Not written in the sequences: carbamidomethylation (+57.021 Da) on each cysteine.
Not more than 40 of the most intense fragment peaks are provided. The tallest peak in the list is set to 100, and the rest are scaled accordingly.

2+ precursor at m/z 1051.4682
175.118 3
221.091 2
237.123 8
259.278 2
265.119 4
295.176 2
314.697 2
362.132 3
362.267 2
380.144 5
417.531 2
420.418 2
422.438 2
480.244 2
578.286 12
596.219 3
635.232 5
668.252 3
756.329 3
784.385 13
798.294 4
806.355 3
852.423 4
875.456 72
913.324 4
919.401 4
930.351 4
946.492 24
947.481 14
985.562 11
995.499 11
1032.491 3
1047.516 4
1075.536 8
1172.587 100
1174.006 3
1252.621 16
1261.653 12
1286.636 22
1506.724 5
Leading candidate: TYDTDGYNPEAPSITNTSR (confidence 0.99)
Modified residues: none
Molecular formula: C88H132N24O36
Calculated monoisotopic mass: 2100.9236 Da
Explained intensity: 72%
Source protein: RNA-binding protein 26 (RBM26, Q5T8P6)
Protein positions: 427-445
Organism: Homo sapiens
Fragment annotation:
- 175.12: y1
- 221.09: internal-GY
- 237.12: a2
- 265.12: b2
- 362.13: b3-H2O
- 380.14: b3
- 578.29: y5
- 596.22: b5
- 635.23: b6-H2O
- 798.29: b7-H2O
- 875.46: y8
- 913.32: b8-NH3
- 919.40: y17++
- 930.35: b8
- 946.49: y9
- 1075.54: y10
- 1172.59: y11
- 1286.64: y12
- 1506.72: y14

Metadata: The sample was taken from Homo sapiens. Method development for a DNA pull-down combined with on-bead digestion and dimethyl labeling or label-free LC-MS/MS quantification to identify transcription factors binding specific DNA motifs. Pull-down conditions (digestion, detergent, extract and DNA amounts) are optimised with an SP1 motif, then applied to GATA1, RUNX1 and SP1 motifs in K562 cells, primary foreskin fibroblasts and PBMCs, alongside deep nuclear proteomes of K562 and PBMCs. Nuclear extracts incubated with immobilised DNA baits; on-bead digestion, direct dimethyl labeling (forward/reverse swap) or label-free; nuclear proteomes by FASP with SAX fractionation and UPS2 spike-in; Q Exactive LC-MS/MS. Conditions of this sample: strain: K562; treatment: none (nuclear proteome); extract: nuclear extract, FASP digest; method: label-free, SAX fractionation; fraction: SAX pH 6. The peptide ions were fragmented by HCD.